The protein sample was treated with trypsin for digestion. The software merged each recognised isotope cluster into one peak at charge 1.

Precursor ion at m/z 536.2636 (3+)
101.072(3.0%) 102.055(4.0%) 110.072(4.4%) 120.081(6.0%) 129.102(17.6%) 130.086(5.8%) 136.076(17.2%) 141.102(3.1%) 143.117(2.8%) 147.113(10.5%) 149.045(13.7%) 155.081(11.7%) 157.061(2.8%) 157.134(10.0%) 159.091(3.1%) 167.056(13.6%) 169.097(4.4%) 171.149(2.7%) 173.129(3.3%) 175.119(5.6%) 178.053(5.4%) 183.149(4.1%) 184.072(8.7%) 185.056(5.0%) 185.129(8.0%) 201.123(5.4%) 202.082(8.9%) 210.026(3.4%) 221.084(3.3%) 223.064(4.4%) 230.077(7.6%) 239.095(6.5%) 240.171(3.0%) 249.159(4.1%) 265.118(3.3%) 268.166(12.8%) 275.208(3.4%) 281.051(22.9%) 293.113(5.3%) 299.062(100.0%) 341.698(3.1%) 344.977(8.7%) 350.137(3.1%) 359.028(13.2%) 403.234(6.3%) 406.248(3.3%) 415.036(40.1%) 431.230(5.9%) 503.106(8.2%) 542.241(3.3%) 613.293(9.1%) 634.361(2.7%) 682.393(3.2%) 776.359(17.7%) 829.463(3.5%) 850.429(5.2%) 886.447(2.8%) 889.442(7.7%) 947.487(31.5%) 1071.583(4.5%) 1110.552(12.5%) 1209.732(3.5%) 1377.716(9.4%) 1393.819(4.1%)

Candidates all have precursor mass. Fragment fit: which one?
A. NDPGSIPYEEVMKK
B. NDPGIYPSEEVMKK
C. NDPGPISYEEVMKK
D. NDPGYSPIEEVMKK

Pick B, NDPGIYPSEEVMKK.

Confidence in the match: 99%
What each peak is: y8 = 947.487, y1-H2O = 129.102, immonium Y = 136.076, internal PGI = 268.166, y9 = 1110.552, y1 = 147.113, y12 = 1377.716, a2 = 202.082, b2 = 230.077, internal PGIY = 431.230, y1-NH3 = 130.086, y7 = 850.429, immonium E = 102.055, y2 = 275.208, y3 = 406.248, y5 = 634.361